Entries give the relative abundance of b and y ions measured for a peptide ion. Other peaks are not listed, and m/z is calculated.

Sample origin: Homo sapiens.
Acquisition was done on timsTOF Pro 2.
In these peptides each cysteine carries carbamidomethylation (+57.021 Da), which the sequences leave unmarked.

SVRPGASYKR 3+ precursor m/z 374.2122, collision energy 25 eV
"467.76","100" y8²⁺; "343.21","54" b3;
"466.28","45" y3; "568.32","44" b6;
"681.37","41" y6; "303.21","40" y2;
"624.35","37" y5; "497.28","32" b5;
"553.31","29" y4; "517.30","27" y9²⁺;
"389.71","25" y7²⁺; "249.15","24" b5²⁺;
"655.35","8" b7; "778.42","8" y7

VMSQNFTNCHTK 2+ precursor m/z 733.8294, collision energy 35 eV
"545.25","100" y4; "231.12","67" b2;
"760.34","61" y6; "1320.55","53" b11;
"707.32","48" b6; "1021.45","45" y8;
"659.29","42" y5; "248.16","40" y2;
"385.22","38" y3; "907.41","32" y7;
"1219.50","32" b10; "1236.54","28" y10;
"446.21","27" b4; "560.25","22" b5;
"318.15","21" b3; "1149.51","10" y9

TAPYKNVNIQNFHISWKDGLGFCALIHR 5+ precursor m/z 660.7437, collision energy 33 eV
"609.38","100" y5; "1029.03","86" y17²⁺;
"1143.61","84" y10; "769.41","78" y6;
"786.91","60" y13²⁺; "538.35","55" y4;
"1258.64","55" y11; "830.42","45" y14²⁺;
"774.41","41" b7; "916.48","41" y7;
"693.87","40" y12²⁺; "1086.59","40" y9;
"886.97","38" y15²⁺; "973.50","19" y8;
"425.26","17" y3; "487.26","17" y8²⁺

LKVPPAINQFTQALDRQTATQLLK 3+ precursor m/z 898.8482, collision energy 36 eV
"1177.65","100" y21²⁺; "341.25","49" b3;
"1129.12","37" y20²⁺; "1047.08","35" b19²⁺;
"761.44","34" b14²⁺; "438.31","32" b4;
"1173.66","27" y10; "1058.63","26" y9;
"931.51","24" y16²⁺; "373.28","18" y3;
"1080.59","18" y19²⁺; "529.82","17" y9²⁺;
"242.19","17" b2; "1286.74","8" y11;
"673.42","7" y6; "1218.17","7" b22²⁺;
"1227.18","7" y22²⁺

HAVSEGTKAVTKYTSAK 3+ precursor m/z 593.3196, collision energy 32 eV
"798.44","100" y7; "569.29","78" y5;
"441.23","78" b9²⁺; "968.54","67" y9;
"581.27","60" b6; "897.50","60" y8;
"682.32","56" b7; "735.89","52" y14²⁺;
"785.43","52" y15²⁺; "406.23","49" y4;
"524.25","46" b5; "490.76","45" b10²⁺;
"697.39","37" y6; "308.17","33" b3;
"548.82","32" y10²⁺; "820.95","31" y16²⁺;
"395.20","29" b4; "484.77","27" y9²⁺;
"209.10","26" b2; "627.86","23" y12²⁺;
"305.18","21" y3; "449.26","20" y8²⁺;
"692.38","19" y13²⁺; "810.41","19" b8;
"1096.64","17" y10; "605.33","16" b12²⁺;
"218.15","14" y2; "980.52","13" b10;
"737.39","13" b14²⁺; "599.35","12" y11²⁺;
"399.72","11" y7²⁺; "1254.71","10" y12;
"816.42","10" b16²⁺; "541.29","10" b11²⁺;
"881.45","9" b9; "686.86","8" b13²⁺;
"780.90","7" b15²⁺; "262.63","7" b5²⁺;
"1209.66","7" b12; "349.20","7" y6²⁺;
"1081.56","5" b11; "1372.72","4" b13;
"405.71","4" b8²⁺; "1470.78","4" y14;
"1383.75","4" y13; "341.66","2" b7²⁺;
"1197.68","2" y11